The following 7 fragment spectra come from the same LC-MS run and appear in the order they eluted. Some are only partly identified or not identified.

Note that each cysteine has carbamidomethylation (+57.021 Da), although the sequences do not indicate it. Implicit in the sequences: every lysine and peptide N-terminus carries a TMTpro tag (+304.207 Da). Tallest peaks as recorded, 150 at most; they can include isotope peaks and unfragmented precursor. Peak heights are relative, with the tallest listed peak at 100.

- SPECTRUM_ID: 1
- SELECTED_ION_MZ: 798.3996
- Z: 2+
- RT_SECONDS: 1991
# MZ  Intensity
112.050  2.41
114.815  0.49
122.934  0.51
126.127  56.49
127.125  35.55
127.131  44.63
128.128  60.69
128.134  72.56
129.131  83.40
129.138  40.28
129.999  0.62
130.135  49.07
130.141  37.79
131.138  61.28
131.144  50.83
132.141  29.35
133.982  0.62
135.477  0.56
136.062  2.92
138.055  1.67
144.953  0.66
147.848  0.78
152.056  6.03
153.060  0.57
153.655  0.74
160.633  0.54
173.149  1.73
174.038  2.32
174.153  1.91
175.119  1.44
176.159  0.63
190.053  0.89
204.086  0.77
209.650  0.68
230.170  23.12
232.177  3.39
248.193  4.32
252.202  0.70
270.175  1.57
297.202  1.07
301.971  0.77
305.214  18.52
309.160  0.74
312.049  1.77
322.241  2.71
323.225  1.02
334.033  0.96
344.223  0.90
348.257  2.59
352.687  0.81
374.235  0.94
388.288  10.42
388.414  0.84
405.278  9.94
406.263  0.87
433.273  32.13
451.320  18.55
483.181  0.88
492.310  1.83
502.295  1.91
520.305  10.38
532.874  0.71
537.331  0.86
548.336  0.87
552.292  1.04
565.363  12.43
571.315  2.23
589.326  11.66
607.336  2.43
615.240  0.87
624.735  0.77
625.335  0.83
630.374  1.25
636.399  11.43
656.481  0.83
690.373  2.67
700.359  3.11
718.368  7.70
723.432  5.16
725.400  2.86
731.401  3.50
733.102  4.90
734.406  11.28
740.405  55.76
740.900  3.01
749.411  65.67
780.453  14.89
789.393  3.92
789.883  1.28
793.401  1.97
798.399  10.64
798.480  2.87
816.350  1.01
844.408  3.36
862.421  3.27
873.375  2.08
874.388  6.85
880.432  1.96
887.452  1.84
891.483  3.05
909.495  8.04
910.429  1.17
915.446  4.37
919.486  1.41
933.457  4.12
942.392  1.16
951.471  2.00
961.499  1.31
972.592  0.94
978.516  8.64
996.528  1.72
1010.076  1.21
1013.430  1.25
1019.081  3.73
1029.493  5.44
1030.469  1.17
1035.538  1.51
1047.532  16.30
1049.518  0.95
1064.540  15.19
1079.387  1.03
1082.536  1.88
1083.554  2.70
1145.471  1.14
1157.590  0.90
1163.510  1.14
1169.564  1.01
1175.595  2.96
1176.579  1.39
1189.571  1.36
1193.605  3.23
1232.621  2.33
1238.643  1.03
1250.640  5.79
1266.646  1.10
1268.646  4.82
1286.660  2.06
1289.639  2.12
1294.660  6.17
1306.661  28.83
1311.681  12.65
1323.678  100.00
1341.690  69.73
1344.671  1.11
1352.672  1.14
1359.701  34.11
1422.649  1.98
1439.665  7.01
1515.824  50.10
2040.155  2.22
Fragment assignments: 451.32 -> y1 +K, 565.36 -> y2 +N, 636.40 -> y3 +A, 723.43 -> y4 +S, 780.45 -> y5 +G, 909.50 -> y6 +E, 433.27 -> b1 +Q, 520.31 -> b2 +S, 816.35 -> b4 +S(+79.97)E, 873.38 -> b5 +G, 1145.47 -> b8 +SAN, 548.34 -> y2-NH3, 891.48 -> y6-H2O, 978.52 -> y7-H3PO4, 502.30 -> b2-H2O, 589.33 -> b3-H3PO4, 718.37 -> b4-H3PO4, 862.42 -> b6-H3PO4, 942.39 -> b6-H2O, 933.46 -> b7-H3PO4, 1013.43 -> b7-H2O, 405.28 -> a1, 492.31 -> a2, 749.41 -> precursor-H3PO4++, 789.39 -> precursor-H2O++, 789.88 -> precursor-NH3++, 798.40 -> precursor++, 305.21 -> cleaved tag, 126.13 -> tag reporter, 127.13 -> tag reporter, 127.13 -> tag reporter, 128.13 -> tag reporter, 128.13 -> tag reporter, 129.13 -> tag reporter, 129.14 -> tag reporter, 130.14 -> tag reporter, 130.14 -> tag reporter, 131.14 -> tag reporter, 131.14 -> tag reporter, 132.14 -> tag reporter
Plausible peptides: {"QSS(+79.97)EGSANK": 0.90, "QS(+79.97)SEGSANK": 0.10}

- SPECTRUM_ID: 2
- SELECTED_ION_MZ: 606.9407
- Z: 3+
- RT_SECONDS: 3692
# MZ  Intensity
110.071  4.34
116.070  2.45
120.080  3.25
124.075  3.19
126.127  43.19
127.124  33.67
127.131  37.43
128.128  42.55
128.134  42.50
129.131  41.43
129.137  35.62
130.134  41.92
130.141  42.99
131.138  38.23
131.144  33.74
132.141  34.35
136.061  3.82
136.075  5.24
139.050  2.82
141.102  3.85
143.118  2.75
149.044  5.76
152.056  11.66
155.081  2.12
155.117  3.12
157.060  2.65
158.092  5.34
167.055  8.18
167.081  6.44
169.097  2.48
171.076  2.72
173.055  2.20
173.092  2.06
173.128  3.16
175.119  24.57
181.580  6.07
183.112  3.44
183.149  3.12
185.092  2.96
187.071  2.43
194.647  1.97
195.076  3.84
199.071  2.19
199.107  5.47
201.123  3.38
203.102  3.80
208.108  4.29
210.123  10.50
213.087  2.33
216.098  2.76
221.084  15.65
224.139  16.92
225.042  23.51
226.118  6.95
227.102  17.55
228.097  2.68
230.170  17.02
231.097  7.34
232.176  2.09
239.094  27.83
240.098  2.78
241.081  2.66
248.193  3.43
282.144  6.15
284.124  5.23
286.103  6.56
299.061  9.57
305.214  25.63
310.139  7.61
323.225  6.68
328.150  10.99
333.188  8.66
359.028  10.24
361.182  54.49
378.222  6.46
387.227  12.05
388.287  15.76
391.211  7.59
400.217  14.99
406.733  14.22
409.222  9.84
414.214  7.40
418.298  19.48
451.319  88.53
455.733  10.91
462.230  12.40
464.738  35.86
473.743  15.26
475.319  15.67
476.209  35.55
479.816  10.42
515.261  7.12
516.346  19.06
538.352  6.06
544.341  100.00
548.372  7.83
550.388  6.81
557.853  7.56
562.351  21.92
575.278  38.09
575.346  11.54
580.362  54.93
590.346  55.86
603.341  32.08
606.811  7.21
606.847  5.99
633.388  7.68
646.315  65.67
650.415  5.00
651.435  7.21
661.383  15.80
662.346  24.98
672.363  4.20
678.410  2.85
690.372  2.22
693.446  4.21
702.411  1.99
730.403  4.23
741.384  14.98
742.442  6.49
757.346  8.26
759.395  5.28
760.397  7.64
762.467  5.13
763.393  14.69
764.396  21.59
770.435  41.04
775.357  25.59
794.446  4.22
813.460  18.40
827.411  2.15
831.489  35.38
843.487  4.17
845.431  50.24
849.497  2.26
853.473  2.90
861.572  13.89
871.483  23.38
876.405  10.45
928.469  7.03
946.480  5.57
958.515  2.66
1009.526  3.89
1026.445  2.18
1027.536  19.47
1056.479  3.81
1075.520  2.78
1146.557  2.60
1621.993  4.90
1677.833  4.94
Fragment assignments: 175.12 -> y1 +R, 361.18 -> y3 +GE, 476.21 -> y4 +D, 575.28 -> y5 +V, 646.32 -> y6 +A, 775.36 -> y7 +E, 876.41 -> y8 +T, 418.30 -> b1 +L, 475.32 -> b2 +G, 590.35 -> b3 +D, 661.38 -> b4 +A, 158.09 -> y1-NH3, 757.35 -> y7-H2O, 730.40 -> b5-H3PO4, 845.43 -> b6-H3PO4, 946.48 -> b7-H3PO4, 1026.45 -> b7-H2O, 1075.52 -> b8-H3PO4, 1146.56 -> b9-H3PO4, 562.35 -> a3, 633.39 -> a4, 305.21 -> cleaved tag, 126.13 -> tag reporter, 127.12 -> tag reporter, 127.13 -> tag reporter, 128.13 -> tag reporter, 128.13 -> tag reporter, 129.13 -> tag reporter, 129.14 -> tag reporter, 130.13 -> tag reporter, 130.14 -> tag reporter, 131.14 -> tag reporter, 131.14 -> tag reporter, 132.14 -> tag reporter
Plausible peptides: {"LGDAS(+79.97)DTEAVDGER": 0.99}

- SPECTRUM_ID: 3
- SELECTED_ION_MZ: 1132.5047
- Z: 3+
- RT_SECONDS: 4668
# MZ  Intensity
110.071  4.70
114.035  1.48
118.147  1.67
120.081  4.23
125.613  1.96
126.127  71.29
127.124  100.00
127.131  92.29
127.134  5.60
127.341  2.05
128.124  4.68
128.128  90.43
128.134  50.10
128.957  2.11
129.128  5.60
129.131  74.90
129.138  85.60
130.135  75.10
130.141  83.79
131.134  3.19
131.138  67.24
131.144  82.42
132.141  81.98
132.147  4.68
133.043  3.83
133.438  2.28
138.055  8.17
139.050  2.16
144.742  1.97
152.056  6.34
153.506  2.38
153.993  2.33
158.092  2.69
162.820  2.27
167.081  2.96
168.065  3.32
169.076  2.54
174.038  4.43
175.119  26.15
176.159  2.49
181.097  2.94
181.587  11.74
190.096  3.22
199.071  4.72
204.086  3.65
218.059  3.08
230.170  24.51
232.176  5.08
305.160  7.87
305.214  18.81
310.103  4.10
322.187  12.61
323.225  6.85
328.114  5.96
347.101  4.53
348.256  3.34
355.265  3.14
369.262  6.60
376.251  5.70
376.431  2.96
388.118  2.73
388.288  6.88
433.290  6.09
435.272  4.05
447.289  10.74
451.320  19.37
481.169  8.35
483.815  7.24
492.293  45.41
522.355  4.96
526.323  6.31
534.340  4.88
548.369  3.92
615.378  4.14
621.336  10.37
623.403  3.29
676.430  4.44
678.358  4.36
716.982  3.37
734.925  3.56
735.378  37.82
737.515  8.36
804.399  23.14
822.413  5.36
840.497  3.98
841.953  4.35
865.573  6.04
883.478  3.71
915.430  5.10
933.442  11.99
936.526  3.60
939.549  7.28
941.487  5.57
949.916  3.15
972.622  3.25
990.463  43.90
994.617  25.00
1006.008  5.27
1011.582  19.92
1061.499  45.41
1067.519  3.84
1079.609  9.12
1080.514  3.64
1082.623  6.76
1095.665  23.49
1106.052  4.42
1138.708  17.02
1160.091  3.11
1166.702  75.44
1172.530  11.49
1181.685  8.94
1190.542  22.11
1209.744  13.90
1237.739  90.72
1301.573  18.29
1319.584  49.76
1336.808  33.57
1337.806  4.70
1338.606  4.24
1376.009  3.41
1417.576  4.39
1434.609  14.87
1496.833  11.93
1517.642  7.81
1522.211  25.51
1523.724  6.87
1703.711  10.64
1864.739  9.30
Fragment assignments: 175.12 -> y1 +R, 322.19 -> y2 +F, 435.27 -> y3 +I, 492.29 -> y4 +G, 621.34 -> y5 +E, 678.36 -> y6 +G, 735.38 -> y7 +G, 737.52 -> b1 +K, 369.26 -> b1++, 865.57 -> b2 +Q, 433.29 -> b2++, 994.62 -> b3 +E, 1095.67 -> b4 +T, 1166.70 -> b5 +A, 1237.74 -> b6 +A, 1336.81 -> b7 +V, 1496.83 -> b8 +C, 841.95 -> b10++ +GE, 158.09 -> y1-NH3, 305.16 -> y2-NH3, 804.40 -> y8-H3PO4, 933.44 -> y9-H3PO4, 990.46 -> y10-H3PO4, 1061.50 -> y11-H3PO4, 1190.54 -> y12-H3PO4, 1319.58 -> y13-H3PO4, 1434.61 -> y14-H3PO4, 883.48 -> b11-H3PO4++, 1138.71 -> a5, 1209.74 -> a6, 218.06 -> internal-CG, 347.10 -> internal-CGE, 120.08 -> immonium F, 133.04 -> immonium C(cam), 305.21 -> cleaved tag, 126.13 -> tag reporter, 127.12 -> tag reporter, 127.13 -> tag reporter, 127.13 -> tag reporter, 128.12 -> tag reporter, 128.13 -> tag reporter, 128.13 -> tag reporter, 129.13 -> tag reporter, 129.13 -> tag reporter, 129.14 -> tag reporter, 130.14 -> tag reporter, 130.14 -> tag reporter, 131.13 -> tag reporter, 131.14 -> tag reporter, 131.14 -> tag reporter, 132.14 -> tag reporter, 132.15 -> tag reporter, 1337.81 -> b7 iso1
Plausible peptides: {"KQETAAVCGET(+79.97)DEEAGES(+79.97)GGEGIFR": 0.99}

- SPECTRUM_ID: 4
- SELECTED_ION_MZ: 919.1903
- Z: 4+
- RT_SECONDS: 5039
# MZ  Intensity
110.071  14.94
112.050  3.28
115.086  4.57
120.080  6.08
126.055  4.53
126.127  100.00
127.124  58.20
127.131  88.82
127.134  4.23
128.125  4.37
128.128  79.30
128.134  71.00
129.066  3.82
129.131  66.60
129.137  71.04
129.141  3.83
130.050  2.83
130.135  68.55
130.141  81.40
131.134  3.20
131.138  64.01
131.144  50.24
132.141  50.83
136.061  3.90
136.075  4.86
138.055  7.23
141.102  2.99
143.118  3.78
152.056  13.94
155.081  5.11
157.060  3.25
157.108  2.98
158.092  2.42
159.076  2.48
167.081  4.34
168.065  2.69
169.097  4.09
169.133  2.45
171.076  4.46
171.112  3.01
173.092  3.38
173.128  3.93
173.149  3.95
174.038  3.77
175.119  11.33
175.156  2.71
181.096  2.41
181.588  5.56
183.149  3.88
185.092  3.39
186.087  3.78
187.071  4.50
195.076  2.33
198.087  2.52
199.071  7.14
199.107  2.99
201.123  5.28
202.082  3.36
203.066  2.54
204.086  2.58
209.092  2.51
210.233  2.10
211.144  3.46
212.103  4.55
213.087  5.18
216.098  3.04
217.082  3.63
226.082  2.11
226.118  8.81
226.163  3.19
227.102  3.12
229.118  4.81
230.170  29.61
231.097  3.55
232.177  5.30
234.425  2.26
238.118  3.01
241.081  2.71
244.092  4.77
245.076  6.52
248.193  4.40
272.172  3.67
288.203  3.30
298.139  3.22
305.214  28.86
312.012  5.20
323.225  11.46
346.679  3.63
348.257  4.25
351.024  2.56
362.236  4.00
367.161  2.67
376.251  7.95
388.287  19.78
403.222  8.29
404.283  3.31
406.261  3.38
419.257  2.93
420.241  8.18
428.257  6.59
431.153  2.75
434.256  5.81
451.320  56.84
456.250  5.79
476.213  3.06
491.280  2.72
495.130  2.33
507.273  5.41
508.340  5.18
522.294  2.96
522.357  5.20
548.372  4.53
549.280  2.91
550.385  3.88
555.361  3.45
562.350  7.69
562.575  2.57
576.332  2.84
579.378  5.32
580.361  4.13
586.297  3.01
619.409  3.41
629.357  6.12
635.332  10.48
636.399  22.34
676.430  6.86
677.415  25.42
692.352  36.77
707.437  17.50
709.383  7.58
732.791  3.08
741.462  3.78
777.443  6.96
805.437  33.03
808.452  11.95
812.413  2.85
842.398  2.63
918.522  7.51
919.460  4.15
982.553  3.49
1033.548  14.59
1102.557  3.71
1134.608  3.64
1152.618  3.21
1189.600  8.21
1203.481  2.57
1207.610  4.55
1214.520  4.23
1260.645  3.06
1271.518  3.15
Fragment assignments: 451.32 -> y1 +K, 226.16 -> y1++, 579.38 -> y2 +Q, 636.40 -> y3 +G, 707.44 -> y4 +A, 420.24 -> b1 +D, 507.27 -> b2 +S, 635.33 -> b3 +Q, 692.35 -> b4 +G, 805.44 -> b5 +L, 1033.55 -> b7 +LD, 1207.61 -> b9 +SS, 562.35 -> y2-NH3, 1189.60 -> b9-H2O, 777.44 -> a5, 198.09 -> internal-ASG-H2O, 216.10 -> internal-ASG, 305.21 -> cleaved tag, 126.13 -> tag reporter, 127.12 -> tag reporter, 127.13 -> tag reporter, 127.13 -> tag reporter, 128.13 -> tag reporter, 128.13 -> tag reporter, 128.13 -> tag reporter, 129.13 -> tag reporter, 129.14 -> tag reporter, 129.14 -> tag reporter, 130.14 -> tag reporter, 130.14 -> tag reporter, 131.13 -> tag reporter, 131.14 -> tag reporter, 131.14 -> tag reporter, 132.14 -> tag reporter
Plausible peptides: {"DSQGLLDSSLM(+15.99)ASGTASRSEDEES(+79.97)LAGQK": 0.25, "DSQGLLDSSLM(+15.99)AS(+79.97)GTASRSEDEESLAGQK": 0.15, "DSQGLLDSSLM(+15.99)ASGTAS(+79.97)RSEDEESLAGQK": 0.15, "DSQGLLDSSLM(+15.99)ASGTASRS(+79.97)EDEESLAGQK": 0.15, "none of these": 0.30}

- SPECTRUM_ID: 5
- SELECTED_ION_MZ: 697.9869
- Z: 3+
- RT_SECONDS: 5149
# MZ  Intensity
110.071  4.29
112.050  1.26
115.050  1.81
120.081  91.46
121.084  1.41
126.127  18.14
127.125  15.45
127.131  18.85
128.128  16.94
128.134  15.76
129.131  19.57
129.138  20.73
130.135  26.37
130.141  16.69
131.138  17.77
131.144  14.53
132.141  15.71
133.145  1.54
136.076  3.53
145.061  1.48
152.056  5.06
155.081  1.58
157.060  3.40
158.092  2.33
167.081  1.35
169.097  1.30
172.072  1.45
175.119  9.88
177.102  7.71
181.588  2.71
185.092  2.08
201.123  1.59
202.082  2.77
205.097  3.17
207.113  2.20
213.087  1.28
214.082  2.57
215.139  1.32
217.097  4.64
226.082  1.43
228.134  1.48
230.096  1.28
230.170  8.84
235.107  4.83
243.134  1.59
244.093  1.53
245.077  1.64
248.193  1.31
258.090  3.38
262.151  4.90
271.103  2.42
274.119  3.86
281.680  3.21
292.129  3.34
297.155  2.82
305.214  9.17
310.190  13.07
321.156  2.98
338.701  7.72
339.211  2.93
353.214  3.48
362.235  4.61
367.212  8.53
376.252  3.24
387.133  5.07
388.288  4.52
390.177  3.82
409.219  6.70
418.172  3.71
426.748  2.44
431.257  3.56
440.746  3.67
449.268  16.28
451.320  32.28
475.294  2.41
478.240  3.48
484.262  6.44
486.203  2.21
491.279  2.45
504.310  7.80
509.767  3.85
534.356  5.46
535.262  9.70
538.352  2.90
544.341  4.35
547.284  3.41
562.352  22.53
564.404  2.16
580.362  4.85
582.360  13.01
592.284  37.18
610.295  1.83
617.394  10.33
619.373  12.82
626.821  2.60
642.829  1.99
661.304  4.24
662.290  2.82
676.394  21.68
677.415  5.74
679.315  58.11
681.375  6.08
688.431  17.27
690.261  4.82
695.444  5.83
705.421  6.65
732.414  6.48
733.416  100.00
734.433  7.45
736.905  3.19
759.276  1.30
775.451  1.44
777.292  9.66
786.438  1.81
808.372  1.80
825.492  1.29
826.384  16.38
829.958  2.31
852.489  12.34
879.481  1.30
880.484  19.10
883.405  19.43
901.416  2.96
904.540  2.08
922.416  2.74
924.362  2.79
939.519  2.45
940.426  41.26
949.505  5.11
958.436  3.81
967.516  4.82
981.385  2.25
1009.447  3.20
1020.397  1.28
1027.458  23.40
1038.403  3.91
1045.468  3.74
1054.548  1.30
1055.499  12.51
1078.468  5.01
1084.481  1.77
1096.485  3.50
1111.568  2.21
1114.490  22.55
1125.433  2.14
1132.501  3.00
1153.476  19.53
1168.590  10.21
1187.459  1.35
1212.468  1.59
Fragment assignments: 175.12 -> y1 +R, 262.15 -> y2 +S, 409.22 -> y3 +F, 690.26 -> y6 +GGS(+79.97), 777.29 -> y7 +S, 924.36 -> y8 +F, 981.39 -> y9 +G, 1038.40 -> y10 +G, 1125.43 -> y11 +S, 1212.47 -> y12 +S, 362.24 -> b1 +G, 449.27 -> b2 +S, 562.35 -> b3 +L, 619.37 -> b4 +G, 676.39 -> b5 +G, 733.42 -> b6 +G, 880.48 -> b7 +F, 967.52 -> b8 +S, 1054.55 -> b9 +S, 1111.57 -> b10 +G, 1168.59 -> b11 +G, 158.09 -> y1-NH3, 478.24 -> y4-H3PO4, 535.26 -> y5-H3PO4, 592.28 -> y6-H3PO4, 679.32 -> y7-H3PO4, 759.28 -> y7-H2O, 826.38 -> y8-H3PO4, 883.41 -> y9-H3PO4, 940.43 -> y10-H3PO4, 1020.40 -> y10-H2O, 1027.46 -> y11-H3PO4, 1114.49 -> y12-H3PO4, 431.26 -> b2-H2O, 544.34 -> b3-H2O, 949.51 -> b8-H2O, 534.36 -> a3, 705.42 -> a6, 852.49 -> a7, 939.52 -> a8, 115.05 -> internal-GG, 145.06 -> internal-SG, 172.07 -> internal-GGG, 177.10 -> internal-GF-CO, 201.12 -> internal-SL, 202.08 -> internal-SGG, 205.10 -> internal-GF, 207.11 -> internal-FS-CO, 217.10 -> internal-FS-H2O, 228.13 -> internal-LGG, 235.11 -> internal-FS, 274.12 -> internal-GFS-H2O, 292.13 -> internal-GFS, 120.08 -> immonium F, 305.21 -> cleaved tag, 126.13 -> tag reporter, 127.13 -> tag reporter, 127.13 -> tag reporter, 128.13 -> tag reporter, 128.13 -> tag reporter, 129.13 -> tag reporter, 129.14 -> tag reporter, 130.14 -> tag reporter, 130.14 -> tag reporter, 131.14 -> tag reporter, 131.14 -> tag reporter, 132.14 -> tag reporter, 133.15 -> tag reporter, 121.08 -> immonium F iso1
Plausible peptides: {"GSLGGGFSSGGFSGGS(+79.97)FSR": 0.99}

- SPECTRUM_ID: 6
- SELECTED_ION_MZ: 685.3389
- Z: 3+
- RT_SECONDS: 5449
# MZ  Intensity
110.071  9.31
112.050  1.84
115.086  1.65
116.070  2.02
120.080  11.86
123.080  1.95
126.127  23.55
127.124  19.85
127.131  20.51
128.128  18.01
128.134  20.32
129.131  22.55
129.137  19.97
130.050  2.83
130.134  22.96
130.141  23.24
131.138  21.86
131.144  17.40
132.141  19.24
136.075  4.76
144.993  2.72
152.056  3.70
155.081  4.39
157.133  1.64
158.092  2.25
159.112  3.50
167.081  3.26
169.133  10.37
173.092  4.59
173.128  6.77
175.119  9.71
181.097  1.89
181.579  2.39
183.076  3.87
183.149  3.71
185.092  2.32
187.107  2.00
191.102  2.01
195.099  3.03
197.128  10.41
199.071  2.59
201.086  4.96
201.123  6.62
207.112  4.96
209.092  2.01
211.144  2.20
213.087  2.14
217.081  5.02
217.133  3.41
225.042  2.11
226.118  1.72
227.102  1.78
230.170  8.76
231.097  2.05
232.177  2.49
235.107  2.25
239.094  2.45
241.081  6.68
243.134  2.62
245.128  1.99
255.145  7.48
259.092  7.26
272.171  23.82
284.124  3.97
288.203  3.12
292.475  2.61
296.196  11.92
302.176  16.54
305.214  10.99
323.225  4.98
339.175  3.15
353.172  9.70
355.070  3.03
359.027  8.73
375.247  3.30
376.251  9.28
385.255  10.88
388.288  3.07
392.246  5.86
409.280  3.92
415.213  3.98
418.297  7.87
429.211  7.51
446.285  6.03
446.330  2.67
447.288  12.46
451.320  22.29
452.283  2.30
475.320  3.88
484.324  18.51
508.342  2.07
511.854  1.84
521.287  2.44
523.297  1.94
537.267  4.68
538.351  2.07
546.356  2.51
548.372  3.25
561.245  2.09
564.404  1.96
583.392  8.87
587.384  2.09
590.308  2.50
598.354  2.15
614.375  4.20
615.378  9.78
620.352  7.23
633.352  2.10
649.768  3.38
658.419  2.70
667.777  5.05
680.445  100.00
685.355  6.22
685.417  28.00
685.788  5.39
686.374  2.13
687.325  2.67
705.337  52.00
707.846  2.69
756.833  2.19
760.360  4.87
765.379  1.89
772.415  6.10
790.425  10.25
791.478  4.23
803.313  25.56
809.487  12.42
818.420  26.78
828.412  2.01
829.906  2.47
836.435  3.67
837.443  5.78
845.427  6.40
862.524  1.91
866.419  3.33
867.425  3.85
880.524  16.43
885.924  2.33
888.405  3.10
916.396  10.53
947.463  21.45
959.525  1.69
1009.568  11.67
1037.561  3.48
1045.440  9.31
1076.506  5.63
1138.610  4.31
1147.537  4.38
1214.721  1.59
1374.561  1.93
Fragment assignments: 175.12 -> y1 +R, 272.17 -> y2 +P, 385.26 -> y3 +I, 484.32 -> y4 +V, 583.39 -> y5 +V, 680.45 -> y6 +P, 809.49 -> y7 +E, 880.52 -> y8 +A, 1009.57 -> y9 +E, 1138.61 -> y10 +E, 392.25 -> b1 +S, 521.29 -> b2 +E, 803.31 -> b4 +S(+79.97)D, 916.40 -> b5 +L, 1045.44 -> b6 +E, 1374.56 -> b9 +EAE, 158.09 -> y1-NH3, 255.15 -> y2-NH3, 791.48 -> y7-H2O, 590.31 -> b3-H3PO4, 705.34 -> b4-H3PO4, 818.42 -> b5-H3PO4, 947.46 -> b6-H3PO4, 1076.51 -> b7-H3PO4, 1147.54 -> b8-H3PO4, 888.41 -> a5, 169.13 -> internal-PV-CO, 173.09 -> internal-EA-CO, 183.08 -> internal-EA-H2O, 183.15 -> internal-IP-CO, 197.13 -> internal-PV, 201.09 -> internal-EA, 209.09 -> internal-EP-H2O, 211.14 -> internal-IP, 227.10 -> internal-EP, 231.10 -> internal-EE-CO, 241.08 -> internal-EE-H2O, 243.13 -> internal-LE, 259.09 -> internal-EE, 296.20 -> internal-PVV, 409.28 -> internal-PVVI, 305.21 -> cleaved tag, 126.13 -> tag reporter, 127.12 -> tag reporter, 127.13 -> tag reporter, 128.13 -> tag reporter, 128.13 -> tag reporter, 129.13 -> tag reporter, 129.14 -> tag reporter, 130.13 -> tag reporter, 130.14 -> tag reporter, 131.14 -> tag reporter, 131.14 -> tag reporter, 132.14 -> tag reporter
Plausible peptides: {"SES(+79.97)DLEEAEPVVIPR": 0.99}

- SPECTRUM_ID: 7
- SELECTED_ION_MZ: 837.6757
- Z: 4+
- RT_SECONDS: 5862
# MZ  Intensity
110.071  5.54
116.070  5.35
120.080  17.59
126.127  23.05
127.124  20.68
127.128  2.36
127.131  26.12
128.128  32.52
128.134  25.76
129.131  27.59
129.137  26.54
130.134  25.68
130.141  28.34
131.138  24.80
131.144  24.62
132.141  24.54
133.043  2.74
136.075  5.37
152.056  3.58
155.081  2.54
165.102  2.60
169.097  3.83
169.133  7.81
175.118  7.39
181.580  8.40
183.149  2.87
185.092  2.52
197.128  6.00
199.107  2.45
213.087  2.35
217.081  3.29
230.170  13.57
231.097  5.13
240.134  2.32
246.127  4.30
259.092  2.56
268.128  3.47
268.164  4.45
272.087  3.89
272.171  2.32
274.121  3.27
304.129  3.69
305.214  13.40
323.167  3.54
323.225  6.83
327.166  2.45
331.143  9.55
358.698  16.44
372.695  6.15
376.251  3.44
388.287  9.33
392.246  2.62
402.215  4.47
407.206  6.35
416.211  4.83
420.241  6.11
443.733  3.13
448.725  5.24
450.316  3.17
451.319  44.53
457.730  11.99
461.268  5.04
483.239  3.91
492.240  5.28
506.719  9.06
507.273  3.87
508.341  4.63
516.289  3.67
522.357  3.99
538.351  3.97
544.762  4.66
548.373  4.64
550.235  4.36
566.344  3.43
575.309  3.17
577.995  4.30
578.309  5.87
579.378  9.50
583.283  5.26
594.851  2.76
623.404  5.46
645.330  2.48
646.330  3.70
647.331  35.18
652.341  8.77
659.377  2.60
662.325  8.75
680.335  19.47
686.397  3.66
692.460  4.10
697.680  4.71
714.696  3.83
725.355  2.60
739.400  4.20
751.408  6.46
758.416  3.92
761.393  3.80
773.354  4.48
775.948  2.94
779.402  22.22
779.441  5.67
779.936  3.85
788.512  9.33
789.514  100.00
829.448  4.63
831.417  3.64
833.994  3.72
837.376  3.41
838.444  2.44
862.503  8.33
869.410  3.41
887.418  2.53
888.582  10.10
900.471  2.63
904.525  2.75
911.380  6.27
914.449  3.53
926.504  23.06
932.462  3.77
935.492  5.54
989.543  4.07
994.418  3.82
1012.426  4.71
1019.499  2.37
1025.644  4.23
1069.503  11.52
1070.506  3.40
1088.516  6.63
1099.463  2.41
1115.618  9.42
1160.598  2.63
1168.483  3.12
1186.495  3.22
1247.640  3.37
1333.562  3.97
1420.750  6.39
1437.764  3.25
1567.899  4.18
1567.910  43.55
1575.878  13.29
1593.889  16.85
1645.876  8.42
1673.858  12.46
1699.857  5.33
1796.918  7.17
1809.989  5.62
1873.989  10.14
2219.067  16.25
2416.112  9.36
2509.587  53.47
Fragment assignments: 451.32 -> y1 +K, 579.38 -> y2 +Q, 692.46 -> y3 +I, 789.51 -> y4 +P, 888.58 -> y5 +V, 1025.64 -> y6 +H, 686.40 -> y10++, 1567.91 -> y12 +PV, 833.99 -> y13++ +V, 862.50 -> y14++ +G, 420.24 -> b1 +D, 507.27 -> b2 +S, 578.31 -> b3 +A, 775.95 -> y12-NH3++, 647.33 -> b4-H3PO4, 831.42 -> b6-H3PO4, 911.38 -> b6-H2O, 932.46 -> b7-H3PO4, 1012.43 -> b7-H2O, 1019.50 -> b8-H3PO4, 1099.46 -> b8-H2O, 1186.50 -> b9-H2O, 1333.56 -> b10-H2O, 392.25 -> a1, 268.16 -> internal-PVA, 331.14 -> internal-CLG, 110.07 -> immonium H, 120.08 -> immonium F, 133.04 -> immonium C(cam), 305.21 -> cleaved tag, 126.13 -> tag reporter, 127.12 -> tag reporter, 127.13 -> tag reporter, 127.13 -> tag reporter, 128.13 -> tag reporter, 128.13 -> tag reporter, 129.13 -> tag reporter, 129.14 -> tag reporter, 130.13 -> tag reporter, 130.14 -> tag reporter, 131.14 -> tag reporter, 131.14 -> tag reporter, 132.14 -> tag reporter
Plausible peptides: {"DSAS(+79.97)PSTSSFCLGVPVATSSHVPIQK": 0.99}

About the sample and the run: The biological material was derived from Mus musculus. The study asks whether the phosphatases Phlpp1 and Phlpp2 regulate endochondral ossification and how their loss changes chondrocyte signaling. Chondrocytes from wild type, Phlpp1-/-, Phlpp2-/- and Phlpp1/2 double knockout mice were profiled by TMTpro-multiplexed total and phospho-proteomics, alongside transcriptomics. Proteins were digested with trypsin. The peptides were measured on Orbitrap Fusion Lumos.